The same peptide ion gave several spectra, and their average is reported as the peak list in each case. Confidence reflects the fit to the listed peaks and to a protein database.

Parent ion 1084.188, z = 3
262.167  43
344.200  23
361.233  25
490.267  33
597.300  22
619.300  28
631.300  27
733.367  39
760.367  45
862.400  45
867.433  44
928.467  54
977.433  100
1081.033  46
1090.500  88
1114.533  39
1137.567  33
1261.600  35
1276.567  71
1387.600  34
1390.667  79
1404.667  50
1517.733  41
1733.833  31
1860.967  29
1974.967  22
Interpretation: DRVPEYPAWFEPFVIQWLDENEEVSR, 99%
Elemental formula: C151H212N36O45
Monoisotopic mass: 3249.5407 Da
Share of listed intensity explained: 96%
Protein match: Protein unc-13 homolog A (Unc13a, Q62768)
Taxon: Rattus norvegicus
Matched peaks: 361.233 y3, 490.267 y4, 619.300 y5, 733.367 y6, 862.400 y7, 977.433 y8, 1090.500 y9, 1276.567 y10, 1404.667 y11, 1517.733 y12, 1860.967 y15, 597.300 b5, 760.367 b6, 928.467 b8, 1114.533 b9, 1261.600 b10, 631.300 b10^2, 1390.667 b11, 1733.833 b14, 867.433 b14^2, 1974.967 b16, 1081.033 b17^2, 1137.567 b18^2, 344.200 y3-NH3, 1387.600 y11-NH3

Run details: Species sampled: Rattus norvegicus. Fragmentation was done with CID.